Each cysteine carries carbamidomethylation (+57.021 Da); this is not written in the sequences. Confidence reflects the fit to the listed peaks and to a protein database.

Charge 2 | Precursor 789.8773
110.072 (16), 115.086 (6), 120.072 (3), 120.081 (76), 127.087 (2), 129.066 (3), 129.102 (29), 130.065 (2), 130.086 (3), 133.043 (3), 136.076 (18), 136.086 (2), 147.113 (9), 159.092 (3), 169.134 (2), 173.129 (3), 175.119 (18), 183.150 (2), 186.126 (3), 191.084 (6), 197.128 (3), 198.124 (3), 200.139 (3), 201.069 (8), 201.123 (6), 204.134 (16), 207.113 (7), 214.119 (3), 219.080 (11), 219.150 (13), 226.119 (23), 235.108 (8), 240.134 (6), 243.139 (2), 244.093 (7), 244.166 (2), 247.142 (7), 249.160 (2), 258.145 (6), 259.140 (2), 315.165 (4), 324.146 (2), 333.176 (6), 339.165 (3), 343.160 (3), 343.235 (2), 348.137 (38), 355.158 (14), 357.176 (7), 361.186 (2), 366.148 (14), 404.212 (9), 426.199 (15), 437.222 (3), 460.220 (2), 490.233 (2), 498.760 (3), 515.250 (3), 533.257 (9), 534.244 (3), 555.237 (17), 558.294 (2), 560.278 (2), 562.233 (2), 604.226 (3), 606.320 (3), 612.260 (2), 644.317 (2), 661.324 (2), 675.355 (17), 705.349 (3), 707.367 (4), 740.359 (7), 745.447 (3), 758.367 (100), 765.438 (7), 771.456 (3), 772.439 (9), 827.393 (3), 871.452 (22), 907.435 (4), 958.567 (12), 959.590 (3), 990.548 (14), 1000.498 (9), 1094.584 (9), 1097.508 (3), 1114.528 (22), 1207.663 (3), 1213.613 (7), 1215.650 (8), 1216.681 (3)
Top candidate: unknown

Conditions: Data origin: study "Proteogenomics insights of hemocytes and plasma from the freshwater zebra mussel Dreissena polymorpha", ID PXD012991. The sample was taken from Dreissena polymorpha. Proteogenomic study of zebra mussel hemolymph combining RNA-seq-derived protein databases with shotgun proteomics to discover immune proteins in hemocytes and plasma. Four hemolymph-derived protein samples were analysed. Digest: trypsin. These spectra were measured on Q Exactive.